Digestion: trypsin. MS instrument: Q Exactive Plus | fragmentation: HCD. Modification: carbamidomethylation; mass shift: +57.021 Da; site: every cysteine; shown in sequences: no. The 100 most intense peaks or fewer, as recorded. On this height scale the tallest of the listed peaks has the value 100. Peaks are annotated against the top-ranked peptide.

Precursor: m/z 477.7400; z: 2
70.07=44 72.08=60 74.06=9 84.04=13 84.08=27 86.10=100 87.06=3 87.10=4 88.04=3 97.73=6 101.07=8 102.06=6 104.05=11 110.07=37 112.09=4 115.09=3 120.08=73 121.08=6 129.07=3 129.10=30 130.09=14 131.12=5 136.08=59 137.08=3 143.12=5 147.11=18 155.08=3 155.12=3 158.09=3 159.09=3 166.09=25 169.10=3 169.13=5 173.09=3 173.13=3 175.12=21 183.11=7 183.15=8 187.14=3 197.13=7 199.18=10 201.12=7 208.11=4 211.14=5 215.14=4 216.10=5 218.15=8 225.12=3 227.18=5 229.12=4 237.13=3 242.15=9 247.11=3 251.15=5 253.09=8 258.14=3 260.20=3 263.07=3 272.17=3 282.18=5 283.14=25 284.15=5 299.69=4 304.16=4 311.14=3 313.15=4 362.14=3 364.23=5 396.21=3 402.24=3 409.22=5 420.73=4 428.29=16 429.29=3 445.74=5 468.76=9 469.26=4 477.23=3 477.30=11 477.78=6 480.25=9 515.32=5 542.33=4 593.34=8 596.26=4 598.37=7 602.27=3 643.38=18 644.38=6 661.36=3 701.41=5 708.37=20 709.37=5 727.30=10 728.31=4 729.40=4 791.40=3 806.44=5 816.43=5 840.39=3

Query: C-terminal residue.
Arginine (R).

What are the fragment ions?
72.08 Imm-V; 86.10 Imm-L/I; 87.10 Imm-L/I isotope; 88.04 Imm-D; 104.05 Imm-M; 112.09 Imm-R-17; 120.08 Imm-F; 121.08 Imm-F isotope; 158.09 y1-17; 175.12 y1; 183.11 b2-64; 247.11 b2; 362.14 b3; 409.22 y3; 480.25 y4; 593.34 y5; 708.37 y6; 709.37 y6 isotope; 791.40 y7-64

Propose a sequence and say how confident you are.
VM[+15.9949]DLAFSR, probability 0.99

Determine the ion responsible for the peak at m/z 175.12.
The annotation at m/z 175.12 is y1, which stands for the last residue (R), charge 1+.